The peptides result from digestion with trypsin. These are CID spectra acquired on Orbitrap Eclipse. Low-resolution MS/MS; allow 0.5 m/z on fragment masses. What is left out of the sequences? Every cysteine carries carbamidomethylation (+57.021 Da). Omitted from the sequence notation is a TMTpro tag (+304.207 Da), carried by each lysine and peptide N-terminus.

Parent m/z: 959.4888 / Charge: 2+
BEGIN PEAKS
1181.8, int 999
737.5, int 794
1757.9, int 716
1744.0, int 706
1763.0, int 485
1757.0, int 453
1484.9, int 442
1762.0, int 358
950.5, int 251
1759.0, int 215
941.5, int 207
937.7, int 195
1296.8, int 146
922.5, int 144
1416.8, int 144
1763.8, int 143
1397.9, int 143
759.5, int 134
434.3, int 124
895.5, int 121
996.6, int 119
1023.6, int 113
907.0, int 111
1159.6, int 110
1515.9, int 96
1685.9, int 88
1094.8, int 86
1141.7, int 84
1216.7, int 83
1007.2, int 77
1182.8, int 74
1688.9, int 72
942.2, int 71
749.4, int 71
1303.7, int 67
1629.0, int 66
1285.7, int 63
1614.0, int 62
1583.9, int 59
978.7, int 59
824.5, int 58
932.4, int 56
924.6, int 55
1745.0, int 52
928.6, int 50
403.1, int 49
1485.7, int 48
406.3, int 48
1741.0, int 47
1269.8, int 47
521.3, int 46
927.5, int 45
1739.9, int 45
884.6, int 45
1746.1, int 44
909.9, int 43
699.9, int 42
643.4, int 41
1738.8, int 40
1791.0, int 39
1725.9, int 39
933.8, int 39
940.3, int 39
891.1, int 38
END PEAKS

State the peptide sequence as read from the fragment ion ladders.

The precursor ion (m/z 959.4888, charge 2+) has a neutral mass of 1916.963 Da.

y series, C-terminal residue first, counted from water plus a proton (19.018):
y ion 759.5: +740.5 = a gap (residues unknown)
y ion 922.5: +163.0 = Y
y ion 1023.6: +101.1 = T
y ion 1094.8: +71.2 = A
y ion 1181.8: +87.0 = S
y ion 1296.8: +115.0 = D
y ion 1397.9: +101.1 = T
y ion 1484.9: +87.0 = S
How far from the last y ion to MH+? 433.1 = E with the terminal +304.21

Take a proton (1.007) as the start and read the b series from the N-terminus:
b1 434.3: +433.3 = E with the terminal +304.21
b2 521.3: +87.0 = S
b4 737.5: +216.2 = a gap, perhaps D + T, or E + S
b5 824.5: +87.0 = S
b6 895.5: +71.0 = A
b7 996.6: +101.1 = T
b8 1159.6: +163.0 = Y
b9 1216.7: +57.1 = G
b10 1303.7: +87.0 = S
b11 1416.8: +113.1 = L/I
b12 1515.9: +99.1 = V
b13 1629.0: +113.1 = L/I
b14 1744.0: +115.0 = D
What is left from the last b ion to MH+ less water: 156.0 = R

matched_peptide = ESTDSATYGSLVIDR; calculated_mass = 1916.965 Da. The steps do not tell L from I, so the letters chosen there are not shown by the ladders.

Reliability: 99%
Peaks accounted for:
406.3: a1
434.3: b1
521.3: b2
737.5: b4
759.5: y7
824.5: b5
895.5: b6
922.5: y8
950.5: parent-H2O^2
978.7: b7-H2O
996.6: b7
1023.6: y9
1094.8: y10
1141.7: b8-H2O
1159.6: b8
1181.8: y11
1182.8: y11 isotope
1216.7: b9
1285.7: b10-H2O
1296.8: y12
1303.7: b10
1397.9: y13
1416.8: b11
1484.9: y14
1515.9: b12
1629.0: b13
1725.9: b14-H2O
1744.0: b14
1745.0: b14 isotope